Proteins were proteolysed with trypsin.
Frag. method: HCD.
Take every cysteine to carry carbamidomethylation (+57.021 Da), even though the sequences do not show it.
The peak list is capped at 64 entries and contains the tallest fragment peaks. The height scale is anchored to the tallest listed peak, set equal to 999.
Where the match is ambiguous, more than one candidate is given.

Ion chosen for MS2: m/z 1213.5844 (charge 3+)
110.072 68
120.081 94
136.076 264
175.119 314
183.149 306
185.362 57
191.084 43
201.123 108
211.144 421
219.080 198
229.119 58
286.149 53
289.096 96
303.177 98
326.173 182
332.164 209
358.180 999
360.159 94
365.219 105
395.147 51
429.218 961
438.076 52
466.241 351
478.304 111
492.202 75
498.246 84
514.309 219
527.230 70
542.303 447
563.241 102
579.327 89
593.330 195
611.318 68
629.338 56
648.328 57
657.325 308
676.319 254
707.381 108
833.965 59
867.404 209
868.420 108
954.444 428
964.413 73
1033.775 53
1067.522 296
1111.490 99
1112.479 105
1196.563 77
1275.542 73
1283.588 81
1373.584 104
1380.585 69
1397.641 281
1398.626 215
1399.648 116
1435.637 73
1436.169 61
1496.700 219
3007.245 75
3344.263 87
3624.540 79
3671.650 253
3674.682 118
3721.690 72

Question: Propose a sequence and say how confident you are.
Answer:
* DLPLM[+15.9949]ALPPCHALCQFYVVNSELSCQLYQR	99%

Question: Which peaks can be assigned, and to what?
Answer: imm H (110.07), imm F (120.08), imm Y (136.08), y1 (175.12), a2 (201.12), b2 (229.12), y2-NH3 (286.15), y2 (303.18), b3 (326.17), int(LM[+15.9949]A) (332.16), int(PLM[+15.9949]) (358.18), int(PCH) (395.15), int(PLM[+15.9949]A) (429.22), y3 (466.24), int(PPCH) (492.20), int(PLM[+15.9949]AL) (542.30), int(PPCHA) (563.24), y4 (579.33), b6-CH4SO (593.33), b6 (657.33), int(PPCHAL) (676.32), y5 (707.38), y6 (867.40), y7 (954.44), y8 (1067.52), y9 (1196.56), y10 (1283.59), y11 (1397.64), y12 (1496.70)

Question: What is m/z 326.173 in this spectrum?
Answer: m/z 326.173 is assigned as b3, that is, the first 3 residues (DLP), charge 1+.

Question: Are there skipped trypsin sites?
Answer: None.

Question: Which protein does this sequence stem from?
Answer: Thymidylate synthase (TYMS, P04818), residues 186 to 215.

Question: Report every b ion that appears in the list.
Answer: b2, b3 and b6.